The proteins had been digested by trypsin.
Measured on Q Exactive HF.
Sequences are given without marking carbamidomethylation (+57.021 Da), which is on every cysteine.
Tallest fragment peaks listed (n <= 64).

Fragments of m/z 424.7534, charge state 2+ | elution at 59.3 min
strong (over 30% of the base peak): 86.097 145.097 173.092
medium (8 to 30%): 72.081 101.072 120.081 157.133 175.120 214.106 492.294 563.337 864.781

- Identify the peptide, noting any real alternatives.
  1. TALAGFLR, 0.99

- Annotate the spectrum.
  175.120  y1
492.294  y4
563.337  y5
173.092  b2
145.097  a2
86.097  imm L/I
120.081  imm F

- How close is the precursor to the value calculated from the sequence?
  Referenced to the computed m/z of 424.7531, the error is +0.8 ppm.